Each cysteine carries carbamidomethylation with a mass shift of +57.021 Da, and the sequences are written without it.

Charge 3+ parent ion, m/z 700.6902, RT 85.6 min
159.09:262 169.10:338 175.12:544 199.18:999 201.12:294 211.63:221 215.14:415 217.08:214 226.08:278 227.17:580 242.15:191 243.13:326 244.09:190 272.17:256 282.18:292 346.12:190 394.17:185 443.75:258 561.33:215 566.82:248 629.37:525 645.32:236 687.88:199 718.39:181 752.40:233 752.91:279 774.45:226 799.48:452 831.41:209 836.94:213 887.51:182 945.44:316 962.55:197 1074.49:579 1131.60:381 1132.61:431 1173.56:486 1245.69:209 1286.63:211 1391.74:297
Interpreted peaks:
159.09,imm W
175.12,y1
199.18,a2
227.17,b2
346.12,int. SEE
645.32,y4
831.41,y5
945.44,y6
1074.49,y7
1173.56,y8
1286.63,y9
Suggested sequence: LLELSEELVENWWFHR (99%)
Calculated mass: 2099.0476 Da
Precursor error: +0.5 ppm
Intensity explained: 37%
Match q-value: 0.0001
Observed mass: 2099.049 Da
Order not shown by the fragments: E3-E7, W13-H15

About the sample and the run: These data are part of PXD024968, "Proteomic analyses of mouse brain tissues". Source organism: Mus musculus. The study examines brain proteome changes in a creatine transporter (Slc6a8) knockout mouse model of creatine transporter deficiency and the effect of intranasal dodecyl creatine ester treatment. Label-free proteomics was done on cortex, hippocampus, cerebellum, brain stem and muscle from wild-type, vehicle-treated knockout and treated knockout mice (8 per group). This run set holds vehicle-treated knockout and wild-type mice. The protease used was trypsin. The fragmentation method was HCD, and the measurements were made on Q Exactive HF.